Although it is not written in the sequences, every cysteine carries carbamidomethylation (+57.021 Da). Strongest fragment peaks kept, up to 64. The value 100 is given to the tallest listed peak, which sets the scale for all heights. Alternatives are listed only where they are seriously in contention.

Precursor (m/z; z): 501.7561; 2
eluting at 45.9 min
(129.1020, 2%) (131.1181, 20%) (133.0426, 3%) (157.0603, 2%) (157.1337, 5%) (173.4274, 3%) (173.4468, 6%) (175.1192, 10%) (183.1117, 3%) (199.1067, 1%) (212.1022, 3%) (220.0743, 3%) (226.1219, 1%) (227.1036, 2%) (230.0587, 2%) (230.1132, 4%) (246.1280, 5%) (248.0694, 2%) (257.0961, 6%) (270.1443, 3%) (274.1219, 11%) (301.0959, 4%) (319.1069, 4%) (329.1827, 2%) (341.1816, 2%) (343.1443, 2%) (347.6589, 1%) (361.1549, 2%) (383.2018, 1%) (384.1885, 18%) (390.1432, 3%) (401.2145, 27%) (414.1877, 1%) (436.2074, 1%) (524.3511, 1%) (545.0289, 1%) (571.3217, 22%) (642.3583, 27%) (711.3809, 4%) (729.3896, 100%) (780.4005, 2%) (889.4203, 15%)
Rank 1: LCSAAVPER
Est. probability: 99%
Mods: only the fixed ones
Calculated mass: 1001.4964 Da
Mass error: +1.2 ppm
Backbone bonds with an ion: 6 of 8
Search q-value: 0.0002
Taxon: Mus musculus
Stretches of unproven order: A5-V6, P7-E8
Peak assignments: immonium C(cam) 133.0426, y1 175.1192, internal-PE-CO 199.1067, internal-SAA-H2O 212.1022, internal-CS-CO 220.0743, internal-PE 227.1036, internal-CS-H2O 230.0587, internal-SAA 230.1132, a2 246.1280, internal-CS 248.0694, b2 274.1219, internal-CSA-H2O 301.0959, internal-CSA 319.1069, internal-SAAV 329.1827, b3-H2O 343.1443, b3 361.1549, y3-H2O 383.2018, y3-NH3 384.1885, internal-CSAA 390.1432, y3 401.2145, y8-H2O++ 436.2074, y5 571.3217, y6 642.3583, y7-H2O 711.3809, y7 729.3896, y8 889.4203

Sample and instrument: The origin of the sample is Mus musculus. Immunoprecipitation of SLX/SLXL1 from mouse testis lysate followed by mass spectrometry. Testes from wild type, Slx knockout, Slxl1 knockout and double knockout males were compared to identify interacting proteins. Sample details: material: testis lysate; treatment: SLX/SLXL1 antibody immunoprecipitation. The proteins were cleaved with trypsin. Method used for fragmentation: HCD.